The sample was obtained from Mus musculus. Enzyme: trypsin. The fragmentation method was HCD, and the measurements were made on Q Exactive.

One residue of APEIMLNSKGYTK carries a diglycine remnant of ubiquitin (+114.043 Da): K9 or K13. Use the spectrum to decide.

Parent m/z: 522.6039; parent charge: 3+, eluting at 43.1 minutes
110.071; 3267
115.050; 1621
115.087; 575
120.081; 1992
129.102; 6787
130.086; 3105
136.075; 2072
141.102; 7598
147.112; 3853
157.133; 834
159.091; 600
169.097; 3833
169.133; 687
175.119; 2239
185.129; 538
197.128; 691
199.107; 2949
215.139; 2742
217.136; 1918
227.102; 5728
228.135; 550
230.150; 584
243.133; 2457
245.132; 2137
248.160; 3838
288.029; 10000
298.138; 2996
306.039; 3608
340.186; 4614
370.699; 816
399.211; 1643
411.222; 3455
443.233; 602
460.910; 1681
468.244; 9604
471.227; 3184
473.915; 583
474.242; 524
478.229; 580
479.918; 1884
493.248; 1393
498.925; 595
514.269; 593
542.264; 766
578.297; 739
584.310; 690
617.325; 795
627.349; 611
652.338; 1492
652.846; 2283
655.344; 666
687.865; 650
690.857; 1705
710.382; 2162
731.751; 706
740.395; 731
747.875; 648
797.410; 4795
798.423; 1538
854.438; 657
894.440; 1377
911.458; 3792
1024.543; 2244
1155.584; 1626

The location is K9: APEIMLNSK[+114.0429]GYTK. A modification at K9 accounts for y1 at 147.112, y2 at 248.160 and y4 at 468.244, whereas one at K13 does not.

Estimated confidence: 99%
Annotation: y1-H2O at 129.102, y1-NH3 at 130.086, immonium Y at 136.075, a2 at 141.102, y1 at 147.112, b2 at 169.097, internal PE-CO at 199.107, internal EI-CO at 215.139, internal IM-CO at 217.136, internal PE at 227.102, internal LN at 228.135, y2-H2O at 230.150, internal EI at 243.133, internal IM at 245.132, y2 at 248.160, b3 at 298.138, internal PEI at 340.186, y6++ at 399.211, b4 at 411.222, y4 at 468.244, internal PEIM at 471.227, y12+++ at 498.925, a5 at 514.269, b5 at 542.264, b10++ at 578.297, internal PEIML at 584.310, a6 at 627.349, b6 at 655.344, y5 at 710.382, y12++ at 747.875, y6 at 797.410, y7-NH3 at 894.440, y7 at 911.458, y8 at 1024.543, b10 at 1155.584